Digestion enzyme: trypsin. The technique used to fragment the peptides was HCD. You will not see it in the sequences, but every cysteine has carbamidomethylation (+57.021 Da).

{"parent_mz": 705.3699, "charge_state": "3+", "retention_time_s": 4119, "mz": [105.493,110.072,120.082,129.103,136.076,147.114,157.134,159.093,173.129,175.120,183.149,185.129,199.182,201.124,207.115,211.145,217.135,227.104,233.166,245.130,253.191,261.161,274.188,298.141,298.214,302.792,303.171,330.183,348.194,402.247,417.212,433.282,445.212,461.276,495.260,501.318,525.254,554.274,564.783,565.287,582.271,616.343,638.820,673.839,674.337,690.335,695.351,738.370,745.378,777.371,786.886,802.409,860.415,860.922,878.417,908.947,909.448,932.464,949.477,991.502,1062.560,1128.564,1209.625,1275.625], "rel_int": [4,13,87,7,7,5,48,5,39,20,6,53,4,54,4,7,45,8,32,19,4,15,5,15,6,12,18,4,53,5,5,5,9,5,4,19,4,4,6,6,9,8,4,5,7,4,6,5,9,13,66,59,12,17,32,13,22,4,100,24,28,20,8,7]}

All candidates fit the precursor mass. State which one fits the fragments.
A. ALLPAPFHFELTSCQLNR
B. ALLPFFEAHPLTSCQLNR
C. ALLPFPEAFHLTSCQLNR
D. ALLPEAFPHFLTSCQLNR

Candidate C. Tally of matched b and y ions: 10 for A, 11 for B, 15 for C and 11 for D.

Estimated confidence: confident, 99%
Fragment annotation: [(110.072, "imm. H"), (120.082, "imm. F"), (157.134, "a2"), (175.120, "y1"), (185.129, "b2"), (298.141, "internal-PEA"), (298.214, "b3"), (402.247, "y3"), (445.212, "internal-FPEA"), (564.783, "y9++"), (565.287, "y9++ isotope"), (582.271, "internal-PEAFH"), (673.839, "y11++"), (674.337, "y11++ isotope"), (690.335, "y5"), (695.351, "internal-PEAFHL"), (777.371, "y6"), (786.886, "y13++"), (860.415, "y14++"), (860.922, "y14++ isotope"), (878.417, "y7"), (908.947, "y15++"), (909.448, "y15++ isotope"), (991.502, "y8"), (1128.564, "y9"), (1275.625, "y10")]